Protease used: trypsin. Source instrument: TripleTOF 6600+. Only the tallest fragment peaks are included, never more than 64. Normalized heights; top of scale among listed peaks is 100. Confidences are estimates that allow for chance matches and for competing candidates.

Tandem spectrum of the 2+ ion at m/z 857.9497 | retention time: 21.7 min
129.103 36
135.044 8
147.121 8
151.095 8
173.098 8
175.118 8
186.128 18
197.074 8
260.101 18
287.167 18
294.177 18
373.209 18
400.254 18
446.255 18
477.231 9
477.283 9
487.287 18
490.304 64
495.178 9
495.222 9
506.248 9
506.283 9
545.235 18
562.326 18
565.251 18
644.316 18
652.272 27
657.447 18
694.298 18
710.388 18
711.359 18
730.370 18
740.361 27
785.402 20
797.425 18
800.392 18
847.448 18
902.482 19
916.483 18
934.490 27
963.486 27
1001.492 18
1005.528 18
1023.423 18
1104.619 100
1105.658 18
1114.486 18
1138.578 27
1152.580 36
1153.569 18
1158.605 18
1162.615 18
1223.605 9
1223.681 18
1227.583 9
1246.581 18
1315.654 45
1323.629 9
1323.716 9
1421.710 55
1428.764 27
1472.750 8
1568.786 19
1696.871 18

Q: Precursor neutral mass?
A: 1713.885 Da, found by subtracting 1.00728 from the m/z and multiplying the difference by 2.

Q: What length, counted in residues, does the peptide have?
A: 15 residues long.

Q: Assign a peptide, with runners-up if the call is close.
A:
1. GKTLYFSHGFSPVFK (99%)

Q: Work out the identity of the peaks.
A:
y2: 294.18
y4: 490.30
y9: 1005.53
y10: 1152.58
y11: 1315.65
b3: 287.17
b4: 400.25
b6: 710.39
b7: 797.43
b8: 934.49
b10: 1138.58
b13: 1421.71
b13^2: 711.36
b14: 1568.79
y1-18: 129.10
b8-18: 916.48

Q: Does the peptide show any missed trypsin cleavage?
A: It contains 1, located after K2.